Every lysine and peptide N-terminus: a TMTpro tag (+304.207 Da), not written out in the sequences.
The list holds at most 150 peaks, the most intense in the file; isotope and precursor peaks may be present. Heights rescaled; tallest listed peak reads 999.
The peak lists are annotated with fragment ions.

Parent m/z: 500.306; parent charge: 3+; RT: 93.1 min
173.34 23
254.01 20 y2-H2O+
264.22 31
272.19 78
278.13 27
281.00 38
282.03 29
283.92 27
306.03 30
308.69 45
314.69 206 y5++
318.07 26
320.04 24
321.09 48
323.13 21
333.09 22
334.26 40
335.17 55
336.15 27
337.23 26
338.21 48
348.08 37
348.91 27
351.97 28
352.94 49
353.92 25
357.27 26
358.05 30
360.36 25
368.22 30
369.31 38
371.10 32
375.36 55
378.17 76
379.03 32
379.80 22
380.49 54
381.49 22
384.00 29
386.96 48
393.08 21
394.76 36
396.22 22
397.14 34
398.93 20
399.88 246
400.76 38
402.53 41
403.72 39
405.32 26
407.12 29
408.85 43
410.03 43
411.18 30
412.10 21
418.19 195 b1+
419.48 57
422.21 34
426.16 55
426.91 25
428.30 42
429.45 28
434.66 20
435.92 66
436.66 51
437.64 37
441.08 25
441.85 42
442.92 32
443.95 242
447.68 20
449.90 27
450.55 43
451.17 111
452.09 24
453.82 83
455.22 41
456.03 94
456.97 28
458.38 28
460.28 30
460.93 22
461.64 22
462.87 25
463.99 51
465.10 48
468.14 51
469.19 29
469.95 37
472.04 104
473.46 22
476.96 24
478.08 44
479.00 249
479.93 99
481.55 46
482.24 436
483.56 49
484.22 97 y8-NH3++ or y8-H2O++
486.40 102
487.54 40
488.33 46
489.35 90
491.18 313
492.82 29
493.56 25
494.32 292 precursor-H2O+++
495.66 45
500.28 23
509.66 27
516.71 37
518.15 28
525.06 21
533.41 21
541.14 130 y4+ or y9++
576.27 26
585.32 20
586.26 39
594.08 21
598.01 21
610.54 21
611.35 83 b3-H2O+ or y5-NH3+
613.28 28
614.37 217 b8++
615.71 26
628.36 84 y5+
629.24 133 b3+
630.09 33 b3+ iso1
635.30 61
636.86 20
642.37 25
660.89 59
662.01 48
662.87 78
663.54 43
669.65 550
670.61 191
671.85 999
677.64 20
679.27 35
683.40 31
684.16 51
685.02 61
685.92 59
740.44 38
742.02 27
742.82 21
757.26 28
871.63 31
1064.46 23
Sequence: LPNLESLRPR
How sure: 99%
Mods: only the fixed ones; Molecular formula: C60[13C]7H116N18[15N]2O18; Explained intensity: 15%; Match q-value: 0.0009; Organism: Homo sapiens; Observed mass: 1497.896 Da; Order taken from the database: P2-N3, L4-E5, S6-R8, P9-R10

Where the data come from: The sample is from Homo sapiens. The digestion used trypsin. Spectra were acquired by CID fragmentation; the instrument was Orbitrap Fusion Lumos. Fragments were measured at unit resolution, so match them within 0.5 m/z.